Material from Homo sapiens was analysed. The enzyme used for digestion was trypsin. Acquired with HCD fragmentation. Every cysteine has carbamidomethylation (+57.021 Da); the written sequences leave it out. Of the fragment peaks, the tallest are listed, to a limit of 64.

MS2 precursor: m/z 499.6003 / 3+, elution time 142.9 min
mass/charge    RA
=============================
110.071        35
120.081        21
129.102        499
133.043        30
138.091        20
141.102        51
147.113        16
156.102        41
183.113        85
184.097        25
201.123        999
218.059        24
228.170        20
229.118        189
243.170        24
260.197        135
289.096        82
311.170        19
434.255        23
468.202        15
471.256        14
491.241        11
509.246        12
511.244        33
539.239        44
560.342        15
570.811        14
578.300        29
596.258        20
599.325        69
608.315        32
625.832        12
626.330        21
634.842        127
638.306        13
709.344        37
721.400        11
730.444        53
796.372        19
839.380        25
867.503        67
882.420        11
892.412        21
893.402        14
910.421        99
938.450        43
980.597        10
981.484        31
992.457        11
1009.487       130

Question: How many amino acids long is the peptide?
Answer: Length: 14 residues.

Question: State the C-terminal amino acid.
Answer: Leucine or isoleucine (L/I)

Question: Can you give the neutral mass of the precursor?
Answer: A neutral mass of 1495.779 Da follows from (m/z − 1.00728) × 3.

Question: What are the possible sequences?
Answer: {"DLAGCIHGLSNVKL": "99%"}

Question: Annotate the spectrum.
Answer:
| m/z | ion |
|---|---|
| 110.071 | imm. H |
| 133.043 | imm. C(cam) |
| 201.123 | a2 |
| 218.059 | int GC |
| 228.170 | int VK |
| 229.118 | b2 |
| 243.170 | y2-NH3 |
| 260.197 | y2 |
| 289.096 | int AGC |
| 434.255 | y8++ |
| 468.202 | int GCIH |
| 560.342 | y5 |
| 570.811 | y10++ |
| 599.325 | y11++ |
| 625.832 | y12-H2O++ |
| 626.330 | y12-NH3++ |
| 634.842 | y12++ |
| 730.444 | y7 |
| 867.503 | y8 |

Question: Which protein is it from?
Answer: Isocitrate dehydrogenase [NADP], mitochondrial (IDH2, P48735), residues 414 to 427.

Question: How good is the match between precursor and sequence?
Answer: The calculated value is m/z 499.6012, and the resulting error is -1.8 ppm.